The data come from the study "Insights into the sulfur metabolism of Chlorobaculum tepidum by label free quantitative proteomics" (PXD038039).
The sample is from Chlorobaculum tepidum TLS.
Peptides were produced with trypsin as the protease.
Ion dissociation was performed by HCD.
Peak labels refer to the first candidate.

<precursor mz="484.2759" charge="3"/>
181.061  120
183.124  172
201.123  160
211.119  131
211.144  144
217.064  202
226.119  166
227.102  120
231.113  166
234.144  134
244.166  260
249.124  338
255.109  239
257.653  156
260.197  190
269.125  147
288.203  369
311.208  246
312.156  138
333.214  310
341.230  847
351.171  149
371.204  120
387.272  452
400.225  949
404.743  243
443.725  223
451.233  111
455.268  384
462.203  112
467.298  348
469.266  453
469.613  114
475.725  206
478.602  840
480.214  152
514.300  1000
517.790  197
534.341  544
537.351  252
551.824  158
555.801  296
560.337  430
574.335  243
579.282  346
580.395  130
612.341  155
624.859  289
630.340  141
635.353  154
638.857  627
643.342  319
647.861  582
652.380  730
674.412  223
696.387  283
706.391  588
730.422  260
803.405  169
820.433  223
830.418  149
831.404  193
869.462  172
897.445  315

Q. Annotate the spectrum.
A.
  514.30 y4
  257.65 y4++
  643.34 y5 +E
  400.23 y6++ +R
  555.80 y9++ +PVD
  612.34 y10++ +L
  647.86 y11++ +A
  341.23 b3 +RAL
  537.35 b5 +PV
  652.38 b6 +D
  404.74 b7++ +R
  469.27 b8++ +E
  517.79 b9++ +P
  574.34 b10++ +L
  638.86 b11++ +E
  897.45 y7-NH3
  211.12 b2-NH3
  635.35 b6-NH3
  630.34 b11-NH3++
  478.60 parent-NH3+++
  211.14 internal-LP
  227.10 internal-EP
  312.16 internal-PVD
  371.20 internal-VDR

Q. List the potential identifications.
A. RALPVDREPLER, 0.99
Probably mixed in: M(ox)NGDFVIR, charge 2, m/z 484.24; its peaks: y2 288.20, y3 387.27, y4 534.34, y6 706.39, y7 820.43